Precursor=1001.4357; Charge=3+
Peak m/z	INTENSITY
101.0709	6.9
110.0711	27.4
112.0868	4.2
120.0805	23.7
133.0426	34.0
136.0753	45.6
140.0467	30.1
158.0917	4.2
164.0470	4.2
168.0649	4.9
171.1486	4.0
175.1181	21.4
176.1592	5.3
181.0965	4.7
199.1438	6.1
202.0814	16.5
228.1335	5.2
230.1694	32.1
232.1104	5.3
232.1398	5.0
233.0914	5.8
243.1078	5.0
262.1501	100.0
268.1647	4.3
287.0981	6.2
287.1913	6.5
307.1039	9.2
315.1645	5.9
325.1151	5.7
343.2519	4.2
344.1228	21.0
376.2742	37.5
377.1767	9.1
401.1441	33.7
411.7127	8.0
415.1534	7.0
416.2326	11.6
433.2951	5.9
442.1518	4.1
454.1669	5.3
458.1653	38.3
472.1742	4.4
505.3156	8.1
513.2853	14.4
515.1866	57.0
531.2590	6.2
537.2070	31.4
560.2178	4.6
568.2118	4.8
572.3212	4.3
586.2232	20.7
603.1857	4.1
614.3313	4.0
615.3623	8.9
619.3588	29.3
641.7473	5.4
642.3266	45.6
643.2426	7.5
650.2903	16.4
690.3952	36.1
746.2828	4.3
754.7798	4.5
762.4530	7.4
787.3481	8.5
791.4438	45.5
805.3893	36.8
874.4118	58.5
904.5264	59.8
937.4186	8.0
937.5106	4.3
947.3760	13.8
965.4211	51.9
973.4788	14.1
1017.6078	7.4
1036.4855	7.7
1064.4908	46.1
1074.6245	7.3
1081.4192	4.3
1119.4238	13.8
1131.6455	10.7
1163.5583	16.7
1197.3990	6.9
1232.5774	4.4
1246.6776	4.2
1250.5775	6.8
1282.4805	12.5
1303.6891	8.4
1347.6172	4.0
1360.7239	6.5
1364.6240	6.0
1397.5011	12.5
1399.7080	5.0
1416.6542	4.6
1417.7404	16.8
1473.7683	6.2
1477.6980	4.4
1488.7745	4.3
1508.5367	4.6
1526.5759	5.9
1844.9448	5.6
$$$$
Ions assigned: 175.1181: y1 | 262.1501: y2 | 377.1767: y3 | 537.2070: y4 | 650.2903: y5 | 787.3481: y6 | 947.3760: y7 | 1119.4238: y9 | 560.2178: y9(2+) | 1282.4805: y10 | 641.7473: y10(2+) | 1397.5011: y11 | 287.1913: b1 | 513.2853: b3 | 642.3266: b4 | 805.3893: b5 | 965.4211: b6 | 1064.4908: b7 | 1163.5583: b8 | 1250.5775: b9 | 1364.6240: b10 | 1477.6980: b11 | 158.0917: y1-NH3 | 1508.5367: y12-NH3 | 754.7798: y12-NH3(2+) | 1232.5774: b9-H2O | 1347.6172: b10-NH3 | 614.3313: a4 | 937.4186: a6 | 1036.4855: a7 | 315.1645: internal-SNL | 101.0709: Imm-Q | 110.0711: Imm-H | 112.0868: Imm-R-NH3 | 133.0426: Imm-C(cam) | 136.0753: Imm-Y | 230.1694: whole tag
Interpretation: [TMT6plex]-GPEEYC[Carbamidomethyl]VVSNLQDYGDC[Carbamidomethyl]HIC[Carbamidomethyl]DSR, secure
Molecular formula: C121[13C]4H189N34[15N]O45S3
Mass error: +0.3 ppm
From protein: Laminin subunit beta-1 (NEMVEDRAFT_v1g187372, A7S9X8)
Residues: 48-70
Species: Nematostella vectensis
Observed mass: 3001.285 Da

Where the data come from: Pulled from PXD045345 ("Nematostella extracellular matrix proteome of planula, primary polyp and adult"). Material from Nematostella vectensis was analysed. Conditions of this sample: material: decellularized mesoglea (extracellular matrix). Peptides were generated by digestion with trypsin. Instrument for these spectra: Q Exactive.